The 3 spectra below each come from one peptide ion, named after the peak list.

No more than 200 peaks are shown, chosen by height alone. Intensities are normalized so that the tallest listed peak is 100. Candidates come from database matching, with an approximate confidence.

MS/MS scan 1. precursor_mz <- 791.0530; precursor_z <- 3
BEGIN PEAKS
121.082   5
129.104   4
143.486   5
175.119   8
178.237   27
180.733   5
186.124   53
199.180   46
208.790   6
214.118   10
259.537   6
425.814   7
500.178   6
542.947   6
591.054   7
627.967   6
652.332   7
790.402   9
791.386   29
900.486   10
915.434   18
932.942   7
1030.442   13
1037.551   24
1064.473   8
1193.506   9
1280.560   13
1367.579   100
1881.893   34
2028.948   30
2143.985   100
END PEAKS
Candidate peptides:
1. LIDFGSATFDHEHHSTIVSTR at M+1, probability 90%
Peaks accounted for: 175.119 [y1+], 900.486 [y8+], 1037.551 [y9+], 652.332 [y11++], 1881.893 [y17+], 2028.948 [y18+], 2143.985 [y19+], 932.942 [y17-NH3++], 199.180 [a2+]

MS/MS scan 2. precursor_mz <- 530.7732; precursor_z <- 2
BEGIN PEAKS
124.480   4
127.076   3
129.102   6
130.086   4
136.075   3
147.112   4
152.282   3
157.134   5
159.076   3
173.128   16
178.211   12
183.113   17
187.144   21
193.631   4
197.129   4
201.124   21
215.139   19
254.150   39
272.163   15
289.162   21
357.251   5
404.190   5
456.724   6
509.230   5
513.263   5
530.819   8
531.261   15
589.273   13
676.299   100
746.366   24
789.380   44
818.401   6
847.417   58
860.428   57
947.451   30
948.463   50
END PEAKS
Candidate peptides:
1. LSALSNAN(+0.98)NR, probability 95%
Peaks accounted for: 289.162 [y2+], 404.190 [y3+], 589.273 [y5+], 676.299 [y6+], 789.380 [y7+], 860.428 [y8+], 947.451 [y9+], 201.124 [b2+], 272.163 [b3+], 183.113 [b2-H2O+], 254.150 [b3-H2O+], 173.128 [a2+], 159.076 [int. SA]

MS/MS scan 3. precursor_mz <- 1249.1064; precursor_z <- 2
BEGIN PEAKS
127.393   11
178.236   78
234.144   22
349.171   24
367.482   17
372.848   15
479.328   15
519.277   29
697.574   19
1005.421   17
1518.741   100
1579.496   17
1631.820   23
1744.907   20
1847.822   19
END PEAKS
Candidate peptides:
1. TQM(+15.99)NNFLLSTANQQEIQGLDSK at M+1, probability 90%
Peaks accounted for: 234.144 [y2+], 349.171 [y3+], 519.277 [y5+], 1518.741 [y14+], 1631.820 [y15+], 1744.907 [y16+]

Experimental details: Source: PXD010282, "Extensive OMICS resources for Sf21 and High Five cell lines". Species listed for the study: Spodoptera frugiperda and Trichoplusia ni. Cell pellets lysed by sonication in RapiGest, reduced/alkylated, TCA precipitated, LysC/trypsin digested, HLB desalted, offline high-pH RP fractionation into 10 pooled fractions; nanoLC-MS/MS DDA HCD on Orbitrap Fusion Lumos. The protein sample was treated with trypsin for digestion. Where isotope peaks gave a fragment's charge, it was converted to its singly charged m/z.